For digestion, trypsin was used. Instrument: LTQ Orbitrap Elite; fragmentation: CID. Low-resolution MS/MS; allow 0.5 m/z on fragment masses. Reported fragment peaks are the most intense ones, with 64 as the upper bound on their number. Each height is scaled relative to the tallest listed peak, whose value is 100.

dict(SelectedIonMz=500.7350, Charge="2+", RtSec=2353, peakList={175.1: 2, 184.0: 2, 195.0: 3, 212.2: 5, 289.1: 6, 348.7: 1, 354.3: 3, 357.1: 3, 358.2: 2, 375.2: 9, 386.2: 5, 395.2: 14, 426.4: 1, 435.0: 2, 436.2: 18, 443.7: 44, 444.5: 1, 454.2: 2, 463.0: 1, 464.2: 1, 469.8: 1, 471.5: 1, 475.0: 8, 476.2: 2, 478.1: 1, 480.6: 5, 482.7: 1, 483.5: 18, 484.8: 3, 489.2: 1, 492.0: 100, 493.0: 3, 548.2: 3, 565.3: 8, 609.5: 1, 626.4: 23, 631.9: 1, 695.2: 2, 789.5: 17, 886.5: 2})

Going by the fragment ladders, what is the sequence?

Precursor m/z = 500.7350, charge = 2+, neutral mass = 999.455 Da.

y series read C-terminus first; origin at water plus a proton (19.018):
y1 175.1: +156.1 = R
y2 289.1: +114.0 = N
y3 436.2: +147.1 = F
y(n) 626.4: +190.2 = an unread stretch
y(n) 789.5: +163.1 = Y
y(n) 886.5: +97.0 = P
From the final y ion to the whole peptide (MH+): 114.0 = N

In the b series, reading runs from the N-terminus and begins at a proton (1.007):
b2 212.2: +211.2 = a mass that would fit N + P
b3 375.2: +163.0 = Y
b(n) 565.3: +190.1 = an unread stretch
Gap from the last b ion to MH+ - H2O: 417.2 = an unread stretch

From these steps alone: NPY(190.1 Da)FNR.

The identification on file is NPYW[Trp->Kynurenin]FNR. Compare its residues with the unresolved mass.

Gap 190.1 -> W[Trp->Kynurenin] (190.074)
The whole peptide comes to 999.456 Da, against 999.455 measured.

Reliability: fairly confident, 90%
Peak assignments: y_1 175.1, b_2-17 195.0, b_2 212.2, y_2 289.1, b_3-18 357.1, b_3 375.2, y_5^2 395.2, y_3 436.2, y_6^2 443.7, precursor-18^2 492.0, b_4-17 548.2, b_4 565.3, y_4 626.4, y_5 789.5, y_6 886.5